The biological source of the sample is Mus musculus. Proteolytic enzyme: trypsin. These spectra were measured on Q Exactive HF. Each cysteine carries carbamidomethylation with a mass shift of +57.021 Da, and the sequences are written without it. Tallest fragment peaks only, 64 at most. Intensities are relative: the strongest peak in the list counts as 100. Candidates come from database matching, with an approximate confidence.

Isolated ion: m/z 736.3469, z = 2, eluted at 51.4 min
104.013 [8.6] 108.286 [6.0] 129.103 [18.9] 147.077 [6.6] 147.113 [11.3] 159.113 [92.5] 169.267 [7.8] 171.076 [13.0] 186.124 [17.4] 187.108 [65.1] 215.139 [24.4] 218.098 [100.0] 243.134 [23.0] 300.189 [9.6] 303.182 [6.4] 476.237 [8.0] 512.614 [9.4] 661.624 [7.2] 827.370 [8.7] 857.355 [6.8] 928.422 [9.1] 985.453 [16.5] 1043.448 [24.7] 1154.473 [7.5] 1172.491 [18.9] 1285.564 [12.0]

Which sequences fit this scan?
SVLEN(+0.98)TTSYEEAK
Probability: 0.99

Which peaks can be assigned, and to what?
y1 +K 147.113 | y4 +EEA 476.237 | y7 +TSY 827.370 | y8 +T 928.422 | y9 +N(+0.98) 1043.448 | y10 +E 1172.491 | y11 +L 1285.564 | b2 +SV 187.108 | b3 +L 300.189 | y1-H2O 129.103 | y10-H2O 1154.473 | a2 159.113 | int. LE-CO 215.139 | int. LE 243.134